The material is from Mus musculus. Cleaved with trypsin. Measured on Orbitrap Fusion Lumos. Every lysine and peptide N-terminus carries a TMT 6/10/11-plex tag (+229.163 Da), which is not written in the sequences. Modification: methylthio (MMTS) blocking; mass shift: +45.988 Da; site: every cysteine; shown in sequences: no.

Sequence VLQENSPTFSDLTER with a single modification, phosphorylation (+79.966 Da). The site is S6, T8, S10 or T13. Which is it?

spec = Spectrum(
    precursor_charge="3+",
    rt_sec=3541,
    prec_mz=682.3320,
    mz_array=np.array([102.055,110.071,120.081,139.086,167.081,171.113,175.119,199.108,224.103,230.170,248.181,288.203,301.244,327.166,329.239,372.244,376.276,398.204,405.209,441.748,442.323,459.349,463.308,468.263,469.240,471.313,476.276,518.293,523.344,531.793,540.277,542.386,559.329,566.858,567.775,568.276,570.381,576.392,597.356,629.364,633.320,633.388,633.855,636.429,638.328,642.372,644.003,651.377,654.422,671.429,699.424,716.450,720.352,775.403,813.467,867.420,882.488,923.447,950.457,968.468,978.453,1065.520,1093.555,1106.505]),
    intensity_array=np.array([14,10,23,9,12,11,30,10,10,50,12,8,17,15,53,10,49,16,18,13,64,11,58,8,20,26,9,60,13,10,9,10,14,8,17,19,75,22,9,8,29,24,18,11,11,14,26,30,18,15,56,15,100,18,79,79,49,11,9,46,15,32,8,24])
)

The modified site is S6, giving VLQENS[Phospho]PTFSDLTER. Fits S6, not T8: y8 at 968.468 and y9 at 1065.520. The modification must be on S6, not on S10, to fit y6 at 720.352, y7 at 867.420 and y8 at 968.468. There is a fit between y4 at 518.293, y6 at 720.352 and y7 at 867.420 and S6, and none between y4 at 518.293, y6 at 720.352 and y7 at 867.420 and T13.

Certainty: very strong
Fragment matches:
- 102.055: immonium E
- 120.081: immonium F
- 171.113: internal PT-CO
- 175.119: y1
- 199.108: internal PT
- 230.170: tag ion
- 301.244: a1
- 329.239: b1
- 405.209: y3
- 442.323: b2
- 518.293: y4
- 542.386: a3
- 567.775: y10-H3PO4 2+
- 568.276: y10-H3PO4 2+ iso1
- 570.381: b3
- 633.320: y5
- 671.429: a4
- 699.424: b4
- 720.352: y6
- 813.467: b5
- 867.420: y7
- 882.488: b6-H3PO4
- 950.457: y8-H2O
- 968.468: y8
- 1065.520: y9